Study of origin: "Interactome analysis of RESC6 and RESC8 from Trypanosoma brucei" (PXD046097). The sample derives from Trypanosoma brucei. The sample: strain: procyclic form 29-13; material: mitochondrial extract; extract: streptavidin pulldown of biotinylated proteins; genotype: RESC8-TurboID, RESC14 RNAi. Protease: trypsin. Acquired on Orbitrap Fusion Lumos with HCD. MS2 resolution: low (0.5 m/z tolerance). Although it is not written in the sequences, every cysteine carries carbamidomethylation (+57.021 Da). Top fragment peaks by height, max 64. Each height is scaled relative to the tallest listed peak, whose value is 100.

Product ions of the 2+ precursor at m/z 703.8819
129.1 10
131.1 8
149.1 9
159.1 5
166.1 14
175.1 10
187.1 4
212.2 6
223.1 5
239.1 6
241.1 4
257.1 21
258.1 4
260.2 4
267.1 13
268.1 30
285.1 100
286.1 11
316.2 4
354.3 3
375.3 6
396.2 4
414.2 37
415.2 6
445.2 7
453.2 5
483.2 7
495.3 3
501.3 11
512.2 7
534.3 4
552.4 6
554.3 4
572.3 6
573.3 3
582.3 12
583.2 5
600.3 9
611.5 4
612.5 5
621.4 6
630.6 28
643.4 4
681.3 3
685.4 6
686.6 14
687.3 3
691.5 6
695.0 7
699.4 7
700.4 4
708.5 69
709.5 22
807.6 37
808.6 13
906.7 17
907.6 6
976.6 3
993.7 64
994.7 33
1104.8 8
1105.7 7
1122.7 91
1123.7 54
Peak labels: [(175.1, "y1 +R"), (375.3, "y3 +TV"), (512.2, "y4 +H"), (611.5, "y5 +V"), (708.5, "y6 +P"), (807.6, "y7 +V"), (906.7, "y8 +V"), (993.7, "y9 +S"), (1122.7, "y10 +E"), (630.6, "y11++ +H"), (285.1, "b2 +FH"), (414.2, "b3 +E"), (501.3, "b4 +S"), (600.3, "b5 +V"), (699.4, "b6 +V"), (495.3, "y4-NH3"), (691.5, "y6-NH3"), (976.6, "y9-NH3"), (1104.8, "y10-H2O"), (267.1, "b2-H2O"), (396.2, "b3-H2O"), (483.2, "b4-H2O"), (582.3, "b5-H2O"), (681.3, "b6-H2O"), (572.3, "a5"), (257.1, "a2 or y2-NH3"), (695.0, "p-H2O++"), (415.2, "b3 M+1"), (583.2, "b5-H2O M+1"), (700.4, "b6 M+1"), (709.5, "y6 M+1"), (808.6, "y7 M+1"), (907.6, "y8 M+1"), (994.7, "y9 M+1"), (1123.7, "y10 M+1")]
Interpretation: FHESVVPVHTVR, probability 0.99
Calculated monoisotopic mass: 1405.7466 Da | Mass error: +1.9 ppm | Matched intensity: 78% | Bond coverage: 10 of 11 | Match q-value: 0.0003 | Source protein: NAD-specific glutamate dehydrogenase (Tb09.160.4310, Q38EX6) | Protein positions: 197-208 | Protein's organism: Trypanosoma brucei | Observed mass: 1405.749 Da | Order taken from the database: T10-V11